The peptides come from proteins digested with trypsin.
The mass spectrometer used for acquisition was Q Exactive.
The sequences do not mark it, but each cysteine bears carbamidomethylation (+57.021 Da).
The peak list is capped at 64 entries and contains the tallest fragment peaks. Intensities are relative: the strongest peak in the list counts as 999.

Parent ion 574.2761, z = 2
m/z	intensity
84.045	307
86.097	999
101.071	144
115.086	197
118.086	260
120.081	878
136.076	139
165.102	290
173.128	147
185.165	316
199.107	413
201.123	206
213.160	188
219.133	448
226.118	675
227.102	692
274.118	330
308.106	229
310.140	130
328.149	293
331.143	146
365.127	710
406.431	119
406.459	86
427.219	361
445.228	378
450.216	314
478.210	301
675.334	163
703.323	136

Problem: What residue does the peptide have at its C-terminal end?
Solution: It is valine (V).

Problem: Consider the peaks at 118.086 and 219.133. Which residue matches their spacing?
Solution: The match is threonine (T): gap 101.047, residue mass 101.048.

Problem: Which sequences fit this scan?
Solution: FCGLPQPETV
Posterior probability: 99%

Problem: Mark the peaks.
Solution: 118.09 y1, 219.13 y2, 445.23 y4, 308.11 b2, 365.13 b3, 478.21 b4, 703.32 b6, 201.12 y2-H2O, 427.22 y4-H2O, 450.22 a4, 199.11 int PE-CO, 226.12 int PQ, 227.10 int PE, 310.14 int PET-H2O, 328.15 int PET, 331.14 int CGL, 84.05 immonium E-H2O, 86.10 immonium L/I, 101.07 immonium Q, 120.08 immonium F

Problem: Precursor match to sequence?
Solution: Calculated m/z: 574.2762; error: -0.3 ppm.

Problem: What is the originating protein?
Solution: Myeloperoxidase (MPO, P05164), residues 605 to 614.

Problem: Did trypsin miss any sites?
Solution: Zero.

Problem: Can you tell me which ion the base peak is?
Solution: The m/z 86.097 peak is immonium L/I, meaning the immonium ion of leucine or isoleucine.